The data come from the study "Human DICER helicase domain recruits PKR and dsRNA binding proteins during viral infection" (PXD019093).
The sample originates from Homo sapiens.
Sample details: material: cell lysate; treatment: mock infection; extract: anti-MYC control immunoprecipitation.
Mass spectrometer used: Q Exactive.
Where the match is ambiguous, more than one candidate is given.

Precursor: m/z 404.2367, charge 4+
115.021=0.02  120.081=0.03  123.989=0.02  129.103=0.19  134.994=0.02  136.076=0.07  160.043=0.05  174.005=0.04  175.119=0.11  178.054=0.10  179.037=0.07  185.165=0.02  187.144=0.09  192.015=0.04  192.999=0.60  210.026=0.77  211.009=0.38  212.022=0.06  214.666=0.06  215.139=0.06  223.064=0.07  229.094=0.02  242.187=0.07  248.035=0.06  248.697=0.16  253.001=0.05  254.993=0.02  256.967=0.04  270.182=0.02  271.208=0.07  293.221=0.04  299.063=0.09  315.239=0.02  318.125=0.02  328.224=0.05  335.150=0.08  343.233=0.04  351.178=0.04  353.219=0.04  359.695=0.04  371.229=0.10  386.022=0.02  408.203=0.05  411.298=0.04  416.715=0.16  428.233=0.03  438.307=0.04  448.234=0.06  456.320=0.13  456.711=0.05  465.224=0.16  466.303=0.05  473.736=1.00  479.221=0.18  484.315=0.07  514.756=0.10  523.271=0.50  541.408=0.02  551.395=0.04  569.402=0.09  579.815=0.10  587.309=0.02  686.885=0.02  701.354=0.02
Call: LKTLLVNNNRIC[+57.0215]R
ID confidence: 99%
Mods: carbamidomethylation on C12
Formula: C68H124N24O19S
Error: -1.1 ppm
Explained intensity: 46%
Bonds covered: 10 of 12
Protein: U2 small nuclear ribonucleoprotein A' (SNRPA1, P09661)
Protein positions: 66-78
Taxon: Homo sapiens
Neutral mass: 1612.918 Da
Order not fixed by the main ion series: L1-K2, N9-R10
Peak labels:
115.021=0.02(?)  120.081=0.03(?)  123.989=0.02(?)  129.103=0.19(?)  134.994=0.02(?)  136.076=0.07(?)  160.043=0.05(?)  174.005=0.04(?)  175.119=0.11(y1)  178.054=0.10(?)  179.037=0.07(?)  185.165=0.02(?)  187.144=0.09(internal TL-CO)  192.015=0.04(?)  192.999=0.60(?)  210.026=0.77(?)  211.009=0.38(?)  212.022=0.06(?)  214.666=0.06(?)  215.139=0.06(internal TL)  223.064=0.07(?)  229.094=0.02(internal NN)  242.187=0.07(b2)  248.035=0.06(?)  248.697=0.16(?)  253.001=0.05(?)  254.993=0.02(?)  256.967=0.04(?)  270.182=0.02(?)  271.208=0.07(?)  293.221=0.04(?)  299.063=0.09(?)  315.239=0.02(a3)  318.125=0.02(y2-NH3)  328.224=0.05(internal TLL)  335.150=0.08(y2)  343.233=0.04(b3)  351.178=0.04(y5-NH3++)  353.219=0.04(?)  359.695=0.04(y5++)  371.229=0.10(?)  386.022=0.02(?)  408.203=0.05(y6-NH3++)  411.298=0.04(?)  416.715=0.16(y6++)  428.233=0.03(?)  438.307=0.04(b4-H2O)  448.234=0.06(y3)  456.320=0.13(b4)  456.711=0.05(?)  465.224=0.16(y7-NH3++)  466.303=0.05(?)  473.736=1.00(y7++)  479.221=0.18(?)  484.315=0.07(?)  514.756=0.10(y8-NH3++)  523.271=0.50(y8++)  541.408=0.02(a5)  551.395=0.04(b5-H2O)  569.402=0.09(b5)  579.815=0.10(y9++)  587.309=0.02(y4-NH3)  686.885=0.02(y11++)  701.354=0.02(y5-NH3)